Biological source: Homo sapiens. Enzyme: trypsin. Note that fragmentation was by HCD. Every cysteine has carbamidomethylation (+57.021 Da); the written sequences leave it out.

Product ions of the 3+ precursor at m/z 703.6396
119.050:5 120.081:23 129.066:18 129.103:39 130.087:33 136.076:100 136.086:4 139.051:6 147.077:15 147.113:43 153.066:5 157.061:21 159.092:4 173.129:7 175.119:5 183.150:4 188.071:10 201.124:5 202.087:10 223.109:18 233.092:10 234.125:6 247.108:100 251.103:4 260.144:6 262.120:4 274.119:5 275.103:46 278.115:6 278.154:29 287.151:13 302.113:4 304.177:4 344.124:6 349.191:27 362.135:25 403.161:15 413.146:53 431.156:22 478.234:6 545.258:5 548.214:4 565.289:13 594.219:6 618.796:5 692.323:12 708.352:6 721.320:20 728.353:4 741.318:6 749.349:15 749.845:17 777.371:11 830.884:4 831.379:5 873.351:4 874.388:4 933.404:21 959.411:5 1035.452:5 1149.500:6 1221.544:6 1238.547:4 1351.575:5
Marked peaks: {"147.113": "y1 +K", "278.154": "y2 +M", "349.191": "y3 +A", "478.234": "y4 +E", "721.320": "y6 +NE", "933.404": "y8 +PD", "545.258": "y9++ +R", "618.796": "y10++ +F", "692.323": "y11++ +F", "749.349": "y12++ +N", "830.884": "y13++ +Y", "874.388": "y14++ +S", "275.103": "b2 +[Gln->pyro-Glu]-QY", "362.135": "b3 +S", "873.351": "b7", "129.103": "y1-H2O", "130.087": "y1-NH3", "260.144": "y2-H2O", "344.124": "b3-H2O", "431.156": "b4-H2O", "594.219": "b5-H2O", "247.108": "a2", "223.109": "int(YS-CO)", "233.092": "int(YS-H2O)", "234.125": "int(NF-CO)", "251.103": "int(YS)", "262.120": "int(NF)", "278.115": "int(YN)", "304.177": "int(FR)", "565.289": "int(NFFR)", "120.081": "immonium F", "136.076": "immonium Y", "749.845": "y12++ isotope", "831.379": "y13++ isotope"}
Peptide call: [Gln->pyro-Glu]-QYSSYNFFRPDNEEAMK
Reliability: 99%
Alternatives: nothing close
Mods: cyclisation to pyroglutamate on the N-terminus; Matched intensity: 72%; Neutral mass: 2107.897 Da